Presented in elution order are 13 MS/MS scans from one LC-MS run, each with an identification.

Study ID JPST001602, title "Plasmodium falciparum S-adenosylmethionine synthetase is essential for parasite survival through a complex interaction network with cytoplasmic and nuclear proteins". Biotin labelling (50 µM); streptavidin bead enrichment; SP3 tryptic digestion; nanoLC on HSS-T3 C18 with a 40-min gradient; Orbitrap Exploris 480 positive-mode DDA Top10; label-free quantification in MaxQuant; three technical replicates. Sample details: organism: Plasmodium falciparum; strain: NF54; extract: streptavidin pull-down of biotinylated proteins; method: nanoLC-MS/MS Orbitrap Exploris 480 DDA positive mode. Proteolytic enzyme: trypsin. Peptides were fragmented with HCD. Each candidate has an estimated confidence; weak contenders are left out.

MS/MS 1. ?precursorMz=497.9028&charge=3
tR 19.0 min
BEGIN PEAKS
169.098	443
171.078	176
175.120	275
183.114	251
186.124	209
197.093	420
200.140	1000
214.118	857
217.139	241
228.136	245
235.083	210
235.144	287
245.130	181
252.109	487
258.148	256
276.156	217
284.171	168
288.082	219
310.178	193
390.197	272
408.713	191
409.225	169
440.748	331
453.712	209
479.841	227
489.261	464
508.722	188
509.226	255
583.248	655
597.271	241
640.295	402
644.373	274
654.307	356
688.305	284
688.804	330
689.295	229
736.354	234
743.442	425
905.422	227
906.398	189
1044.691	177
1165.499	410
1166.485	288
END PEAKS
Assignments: y2 276.16; y3 390.20; y5 654.31; y7 905.42; y9 1165.50; y9++ 583.25; b2 214.12; y2-H2O 258.15; y8-H2O++ 508.72; y8-NH3++ 509.23; y11-NH3++ 688.31; b2-NH3 197.09; b3-NH3 310.18; a2 186.12; y11-NH3++ 13C 688.80
Potential peptides: {"VNIMENHTYNEK": "99%"}
PTMs: none
Explained intensity: 38%

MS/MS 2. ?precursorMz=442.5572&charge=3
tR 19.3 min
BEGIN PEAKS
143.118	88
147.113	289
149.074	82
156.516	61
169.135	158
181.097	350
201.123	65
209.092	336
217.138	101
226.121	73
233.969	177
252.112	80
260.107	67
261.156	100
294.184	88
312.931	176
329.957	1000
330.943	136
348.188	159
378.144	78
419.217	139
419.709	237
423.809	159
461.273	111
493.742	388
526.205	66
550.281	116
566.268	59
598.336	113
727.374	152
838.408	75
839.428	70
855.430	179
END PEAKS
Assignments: y1 147.11; y2 261.16; y3 348.19; y4 461.27; y5 598.34; y6 727.37; y7 855.43; y8++ 493.74; y9++ 550.28; y7-NH3 838.41; y7-H2O++ 419.22; y7-NH3++ 419.71; b2-H2O 209.09; internal LS 201.12; internal MQ 260.11; internal MQEH 526.21
Potential peptides: {"EPLMQEHLSNK": "99%"}
PTMs: none
Explained intensity: 47%

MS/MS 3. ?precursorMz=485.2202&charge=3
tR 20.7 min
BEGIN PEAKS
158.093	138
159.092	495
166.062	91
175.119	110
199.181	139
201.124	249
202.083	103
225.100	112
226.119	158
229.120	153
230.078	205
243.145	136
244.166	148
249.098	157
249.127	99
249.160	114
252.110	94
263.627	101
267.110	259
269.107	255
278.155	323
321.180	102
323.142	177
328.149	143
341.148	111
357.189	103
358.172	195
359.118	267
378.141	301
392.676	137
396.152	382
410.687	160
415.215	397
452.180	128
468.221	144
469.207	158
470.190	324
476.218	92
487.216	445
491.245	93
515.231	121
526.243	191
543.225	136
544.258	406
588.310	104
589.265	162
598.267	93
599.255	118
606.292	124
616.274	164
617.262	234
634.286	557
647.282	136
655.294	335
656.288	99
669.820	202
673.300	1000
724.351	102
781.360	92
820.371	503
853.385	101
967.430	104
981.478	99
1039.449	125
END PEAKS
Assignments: y2 278.16; y3 415.22; y4 544.26; y5 673.30; y6 820.37; y6++ 410.69; y7 967.43; b2 243.15; b3 358.17; b4 487.22; b5 634.29; b6 781.36; b8 1039.45; y4-H2O 526.24; y4-H2O++ 263.63; y5-H2O 655.29; y5-H2O++ 328.15; b2-NH3 226.12; b3-NH3 341.15; b4-H2O 469.21; b4-NH3 470.19; b5-H2O 616.27; b5-NH3 617.26; a5 606.29; internal ND-CO 202.08; internal ND 230.08; internal EH-H2O 249.10; internal EH 267.11; internal HM 269.11; internal EEH-H2O 378.14; internal EEH 396.15; internal FEEH 543.23
Potential peptides: {"KNDEFFEEHMK": "99%"}
PTMs: none
Explained intensity: 65%

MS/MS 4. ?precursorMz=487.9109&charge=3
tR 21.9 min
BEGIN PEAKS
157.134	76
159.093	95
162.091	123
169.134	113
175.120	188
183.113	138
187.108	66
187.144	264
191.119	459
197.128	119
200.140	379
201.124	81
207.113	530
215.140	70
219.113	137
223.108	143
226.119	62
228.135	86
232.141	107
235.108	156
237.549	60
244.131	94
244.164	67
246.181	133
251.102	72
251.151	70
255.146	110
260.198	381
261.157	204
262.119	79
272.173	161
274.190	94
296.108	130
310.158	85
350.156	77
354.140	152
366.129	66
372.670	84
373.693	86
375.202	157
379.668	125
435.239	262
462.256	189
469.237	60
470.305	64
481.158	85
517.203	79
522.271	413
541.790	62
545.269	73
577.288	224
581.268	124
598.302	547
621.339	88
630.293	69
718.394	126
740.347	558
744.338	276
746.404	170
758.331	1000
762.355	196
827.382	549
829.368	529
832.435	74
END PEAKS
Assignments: y2 261.16; y3 375.20; y4 522.27; y5 621.34; y6 718.39; y7 832.44; y9++ 541.79; b2 251.10; b4 517.20; b5 630.29; b6 744.34; b6++ 372.67; y2-NH3 244.13; a2 223.11
Potential peptides: {"YSEHINPVFNNK": "99%"}
PTMs: none
Explained intensity: 17%
Probable second peptide in the scan: FAC(+57.02)YYPR/2 at m/z 488.72, with y1 175.12; b2 219.11; y2 272.17; y3 435.24; y4 598.30; y5 758.33; y6 829.37

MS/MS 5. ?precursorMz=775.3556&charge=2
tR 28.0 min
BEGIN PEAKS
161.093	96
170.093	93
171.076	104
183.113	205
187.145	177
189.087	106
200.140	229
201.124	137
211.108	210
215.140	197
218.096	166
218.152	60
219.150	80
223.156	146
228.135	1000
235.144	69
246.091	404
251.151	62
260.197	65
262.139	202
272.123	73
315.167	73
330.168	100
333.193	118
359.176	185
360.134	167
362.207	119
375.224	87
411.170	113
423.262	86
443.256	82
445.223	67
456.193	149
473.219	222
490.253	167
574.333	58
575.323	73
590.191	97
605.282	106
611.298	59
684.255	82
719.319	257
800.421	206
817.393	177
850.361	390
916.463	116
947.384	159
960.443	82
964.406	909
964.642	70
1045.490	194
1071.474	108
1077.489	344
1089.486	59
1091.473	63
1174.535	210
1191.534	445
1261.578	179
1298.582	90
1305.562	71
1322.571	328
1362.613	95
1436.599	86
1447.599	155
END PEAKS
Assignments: y2 262.14; y3 375.22; y4 490.25; y5 605.28; y6 719.32; y7 850.36; y8 964.41; y9 1077.49; y10 1191.53; y11 1322.57; b2 228.14; b3 359.18; b4 473.22; y8-NH3 947.38; b2-NH3 211.11; b4-NH3 456.19; a2 200.14; a4 445.22; internal NM-CO 218.10; internal NM 246.09; internal NMN 360.13
Potential peptides: {"INMNINMNDDIDK": "99%"}
PTMs: none
Explained intensity: 57%

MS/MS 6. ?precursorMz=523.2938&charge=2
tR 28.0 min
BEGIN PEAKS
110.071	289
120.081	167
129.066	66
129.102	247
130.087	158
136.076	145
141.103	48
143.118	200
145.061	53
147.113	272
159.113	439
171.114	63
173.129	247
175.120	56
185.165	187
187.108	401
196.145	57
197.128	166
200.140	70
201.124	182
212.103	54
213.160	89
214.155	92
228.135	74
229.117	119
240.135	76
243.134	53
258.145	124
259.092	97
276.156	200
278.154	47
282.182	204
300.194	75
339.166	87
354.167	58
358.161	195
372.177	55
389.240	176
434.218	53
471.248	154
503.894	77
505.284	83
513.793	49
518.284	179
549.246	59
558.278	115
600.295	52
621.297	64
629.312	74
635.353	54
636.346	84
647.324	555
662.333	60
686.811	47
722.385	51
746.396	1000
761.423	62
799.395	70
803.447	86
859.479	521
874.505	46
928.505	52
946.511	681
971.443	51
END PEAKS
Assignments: y1 147.11; y2 276.16; y3 389.24; y4 518.28; y5 647.32; y6 746.40; y7 859.48; y8 946.51; b2 187.11; b3 300.19; y1-H2O 129.10; y1-NH3 130.09; y2-H2O 258.15; y5-H2O 629.31; y8-H2O 928.51; b3-H2O 282.18; a2 159.11; internal SI-CO 173.13; internal IV-CO 185.17; internal SI 201.12; internal IV 213.16; internal VE 229.12; internal EI 243.13; internal EE 259.09; internal EEI-H2O 354.17; internal VEE 358.16; internal EEI 372.18; internal IVEE 471.25
Potential peptides: {"VSIVEEIEK": "99%"}
PTMs: none
Explained intensity: 70%

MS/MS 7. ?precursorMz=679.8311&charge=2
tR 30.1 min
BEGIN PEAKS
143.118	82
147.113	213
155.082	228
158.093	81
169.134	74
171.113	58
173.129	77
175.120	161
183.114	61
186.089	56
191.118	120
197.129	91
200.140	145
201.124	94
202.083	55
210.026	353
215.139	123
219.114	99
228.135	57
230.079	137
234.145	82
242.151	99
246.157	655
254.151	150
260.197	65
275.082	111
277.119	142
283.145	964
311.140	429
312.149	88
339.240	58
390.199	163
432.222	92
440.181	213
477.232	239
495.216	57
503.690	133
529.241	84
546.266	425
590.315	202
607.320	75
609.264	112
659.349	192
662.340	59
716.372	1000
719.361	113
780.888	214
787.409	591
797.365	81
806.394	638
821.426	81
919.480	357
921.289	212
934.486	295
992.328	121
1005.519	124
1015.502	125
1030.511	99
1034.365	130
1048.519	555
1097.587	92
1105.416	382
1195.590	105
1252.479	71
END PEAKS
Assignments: y1 147.11; y4 390.20; y5 477.23; y6 590.32; y7 719.36; y8 806.39; y9 919.48; y10 1048.52; y11 1195.59; b2 311.14; b3 440.18; y10-H2O 1030.51; a2 283.15; internal SGG 202.08
Potential peptides: {"YFEISELSGGEK": "99%"}
PTMs: none
Explained intensity: 34%

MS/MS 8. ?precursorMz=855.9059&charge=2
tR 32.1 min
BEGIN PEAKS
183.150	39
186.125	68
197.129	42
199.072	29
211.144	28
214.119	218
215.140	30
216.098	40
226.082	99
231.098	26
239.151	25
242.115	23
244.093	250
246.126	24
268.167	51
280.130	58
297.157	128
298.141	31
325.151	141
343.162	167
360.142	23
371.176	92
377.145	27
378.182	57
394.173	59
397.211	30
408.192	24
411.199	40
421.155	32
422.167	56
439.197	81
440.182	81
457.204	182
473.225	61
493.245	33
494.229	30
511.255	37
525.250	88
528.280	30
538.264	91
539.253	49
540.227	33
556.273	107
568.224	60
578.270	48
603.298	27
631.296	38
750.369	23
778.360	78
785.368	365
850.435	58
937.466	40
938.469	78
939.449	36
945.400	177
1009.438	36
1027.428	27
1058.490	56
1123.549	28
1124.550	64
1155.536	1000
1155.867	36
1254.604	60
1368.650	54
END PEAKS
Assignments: y3 378.18; y4 525.25; y6 785.37; y7 945.40; y8 1058.49; y9 1155.54; y9++ 578.27; y10 1254.60; y11 1368.65; b2 244.09; b3 343.16; b4 457.20; b5 556.27; b2-H2O 226.08; b3-H2O 325.15; b4-H2O 439.20; b4-NH3 440.18; b5-H2O 538.26; b5-NH3 539.25; a2 216.10; a5 528.28; internal PI-CO 183.15; internal NV-CO 186.13; internal VP 197.13; internal PI 211.14; internal NV 214.12; internal PIC(+57.02) 371.18; internal PYF 408.19; internal C(+57.02)PY 421.16; internal C(+57.02)PYF 568.22; internal PIC(+57.02)PY 631.30; internal PIC(+57.02)PYF 778.36
Potential peptides: {"ENVNVPIC(+57.02)PYFC(+57.02)AK": "99%"}
PTMs: carbamidomethylation on C8 and carbamidomethylation on C12
Explained intensity: 75%

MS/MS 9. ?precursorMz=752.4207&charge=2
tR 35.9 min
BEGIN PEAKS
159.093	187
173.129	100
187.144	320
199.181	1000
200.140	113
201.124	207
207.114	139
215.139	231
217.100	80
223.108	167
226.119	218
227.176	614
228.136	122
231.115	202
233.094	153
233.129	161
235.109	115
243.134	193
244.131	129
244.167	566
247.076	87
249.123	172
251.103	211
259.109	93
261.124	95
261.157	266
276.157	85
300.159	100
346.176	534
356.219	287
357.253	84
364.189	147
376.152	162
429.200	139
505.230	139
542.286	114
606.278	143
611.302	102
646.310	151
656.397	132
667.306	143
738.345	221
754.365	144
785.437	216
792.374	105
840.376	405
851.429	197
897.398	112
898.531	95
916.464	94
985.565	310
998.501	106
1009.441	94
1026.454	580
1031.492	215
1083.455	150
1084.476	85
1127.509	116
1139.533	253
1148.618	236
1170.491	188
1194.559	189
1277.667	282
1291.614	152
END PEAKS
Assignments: y2 244.17; y3 357.25; y6 656.40; y7 785.44; y8 898.53; y9 985.57; y10 1148.62; y11 1277.67; b2 227.18; b3 356.22; a2 199.18; internal EGIE 429.20
Potential peptides: {"ILEYSIEGIEIPK": "99%"}
PTMs: none
Explained intensity: 31%
Probable second peptide in the scan: YSIIWSFTNDEK/2 at m/z 751.86, with b2 251.10; y2 276.16; b3 364.19; y4 505.23; y5 606.28; y7 840.38; b8 998.50; y8 1026.45; y9 1139.53

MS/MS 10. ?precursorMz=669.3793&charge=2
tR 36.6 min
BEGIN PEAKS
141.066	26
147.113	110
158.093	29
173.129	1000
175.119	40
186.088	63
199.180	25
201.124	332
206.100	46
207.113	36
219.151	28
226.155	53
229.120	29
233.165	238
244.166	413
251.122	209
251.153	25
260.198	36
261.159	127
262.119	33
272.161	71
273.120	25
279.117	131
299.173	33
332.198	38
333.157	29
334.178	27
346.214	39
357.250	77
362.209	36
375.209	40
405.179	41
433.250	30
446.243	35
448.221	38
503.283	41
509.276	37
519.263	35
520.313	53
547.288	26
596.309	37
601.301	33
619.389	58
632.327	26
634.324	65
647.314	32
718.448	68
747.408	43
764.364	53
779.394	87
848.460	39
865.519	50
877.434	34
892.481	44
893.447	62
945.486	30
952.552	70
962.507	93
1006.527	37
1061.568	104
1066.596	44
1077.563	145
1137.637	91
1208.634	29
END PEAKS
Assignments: y1 147.11; y2 244.17; y3 357.25; y4 520.31; y6 718.45; y7 865.52; y8 952.55; y9 1066.60; y10 1137.64; b2 201.12; b3 272.16; y2-H2O 226.16; y4-NH3 503.28; b10-NH3 1077.56; a2 173.13; internal AN-CO 158.09; internal AN 186.09; internal ANS 273.12; internal IAN 299.17; internal SFV 334.18; internal FVV 346.21; internal VVY 362.21; internal NSFV 448.22; internal FVVY 509.28
Potential peptides: {"SIANSFVVYIPK": "99%"}
PTMs: none
Explained intensity: 57%
Probable second peptide in the scan: IFNAIFEQIDK/2 at m/z 669.36, with b2 261.16; b4 446.24; y5 632.33; y6 779.39; y7 892.48

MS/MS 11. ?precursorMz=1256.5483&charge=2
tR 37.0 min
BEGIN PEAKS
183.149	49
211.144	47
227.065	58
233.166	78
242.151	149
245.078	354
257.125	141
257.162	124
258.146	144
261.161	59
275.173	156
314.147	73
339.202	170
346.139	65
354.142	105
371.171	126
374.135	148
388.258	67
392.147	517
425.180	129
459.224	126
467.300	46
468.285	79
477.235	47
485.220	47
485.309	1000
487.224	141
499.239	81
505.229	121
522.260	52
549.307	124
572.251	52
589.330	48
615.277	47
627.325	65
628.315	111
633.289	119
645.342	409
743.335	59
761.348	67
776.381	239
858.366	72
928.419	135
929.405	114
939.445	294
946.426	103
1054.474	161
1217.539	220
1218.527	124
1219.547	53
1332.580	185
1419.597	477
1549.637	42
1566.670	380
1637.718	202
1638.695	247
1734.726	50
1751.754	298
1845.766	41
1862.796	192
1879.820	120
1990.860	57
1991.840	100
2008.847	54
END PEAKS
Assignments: y2 275.17; y3 388.26; y4 485.31; y5 645.34; y6 776.38; y7 939.45; y8 1054.47; y9 1217.54; y10 1332.58; y11 1419.60; y12 1566.67; y13 1637.72; y14 1751.75; y15 1879.82; b2 245.08; b3 392.15; b4 505.23; b5 633.29; b6 761.35; b8 946.43; y2-H2O 257.16; y2-NH3 258.15; y4-H2O 467.30; y4-NH3 468.29; y5-NH3 628.32; y12-NH3 1549.64; y14-NH3 1734.73; y15-NH3 1862.80; y16-NH3 1990.86; b2-H2O 227.07; b3-H2O 374.14; b4-H2O 487.22; b5-H2O 615.28; b6-H2O 743.34; b7-NH3 858.37; b8-H2O 928.42; b8-NH3 929.41; a4 477.24; internal PL-CO 183.15; internal PL 211.14; internal FL-CO 233.17; internal LQ 242.15; internal QQ 257.13; internal FL 261.16; internal QNA 314.15; internal PLQ 339.20; internal QQN 371.17; internal C(+57.02)PLQ 499.24
Potential peptides: {"EDFLQQNAFSDYDYMC(+57.02)PLQK": "99%"}
PTMs: carbamidomethylation on C16
Explained intensity: 85%

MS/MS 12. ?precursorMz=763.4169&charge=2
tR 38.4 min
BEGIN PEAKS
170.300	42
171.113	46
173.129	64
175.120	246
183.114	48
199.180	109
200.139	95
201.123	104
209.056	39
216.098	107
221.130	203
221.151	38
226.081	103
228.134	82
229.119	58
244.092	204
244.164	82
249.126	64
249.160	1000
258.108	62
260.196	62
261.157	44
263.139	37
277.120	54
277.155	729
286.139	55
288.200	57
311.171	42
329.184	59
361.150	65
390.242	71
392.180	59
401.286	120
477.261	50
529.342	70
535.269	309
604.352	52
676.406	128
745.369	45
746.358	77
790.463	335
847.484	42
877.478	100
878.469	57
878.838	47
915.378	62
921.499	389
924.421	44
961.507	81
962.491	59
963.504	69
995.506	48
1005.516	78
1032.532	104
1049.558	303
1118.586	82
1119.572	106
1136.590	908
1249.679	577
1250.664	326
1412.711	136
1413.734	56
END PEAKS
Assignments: y1 175.12; y2 288.20; y3 401.29; y4 529.34; y5 676.41; y6 790.46; y7 921.50; y8 1049.56; y9 1136.59; y10 1249.68; y11 1412.71; b2 277.16; b3 390.24; y8-NH3 1032.53; y9-H2O 1118.59; y9-NH3 1119.57; a2 249.16; internal LS-CO 173.13; internal LS-H2O 183.11; internal LS 201.12; internal SQ 216.10; internal LSQ-H2O 311.17; internal LSQ 329.18
Potential peptides: {"IYLSQMNFQLIR": "99%"}
PTMs: none
Explained intensity: 64%

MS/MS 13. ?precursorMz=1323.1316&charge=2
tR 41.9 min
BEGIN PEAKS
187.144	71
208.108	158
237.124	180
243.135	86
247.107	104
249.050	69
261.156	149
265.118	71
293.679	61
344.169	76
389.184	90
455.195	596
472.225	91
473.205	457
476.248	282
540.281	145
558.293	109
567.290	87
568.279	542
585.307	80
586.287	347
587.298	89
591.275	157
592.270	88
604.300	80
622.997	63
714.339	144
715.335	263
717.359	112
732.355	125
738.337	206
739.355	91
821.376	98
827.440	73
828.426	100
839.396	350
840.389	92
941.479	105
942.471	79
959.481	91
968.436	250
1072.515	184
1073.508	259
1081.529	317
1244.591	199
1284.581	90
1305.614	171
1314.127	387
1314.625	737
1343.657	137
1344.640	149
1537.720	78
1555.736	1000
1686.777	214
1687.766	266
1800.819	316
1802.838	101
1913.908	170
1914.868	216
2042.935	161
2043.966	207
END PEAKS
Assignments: y2 261.16; y4 476.25; y5 591.28; y6 738.34; y7 839.40; y8 968.44; y9 1081.53; y10 1244.59; y11 1343.66; y13 1555.74; y14 1686.78; y15 1800.82; y16 1913.91; y17 2042.94; b3 389.18; b6 732.36; b8 959.48; y7-H2O 821.38; y13-H2O 1537.72; b2-H2O 208.11; b4-H2O 472.23; b4-NH3 473.21; b5-H2O 585.31; b5-NH3 586.29; b6-H2O 714.34; b6-NH3 715.34; b7-H2O 827.44; b7-NH3 828.43; b8-H2O 941.48; b8-NH3 942.47; b9-H2O 1072.52; b9-NH3 1073.51; b11-H2O 1284.58; precursor-H2O++ 1314.13; precursor-NH3++ 1314.63; internal YT-CO 237.12; internal IE 243.14; internal YT-H2O 247.11; internal YT 265.12; internal PYTIE 604.30; y14 13C 1687.77
Potential peptides: {"QPYTIELNMPDVYLETFDSQNK": "99%"}
PTMs: none
Explained intensity: 74%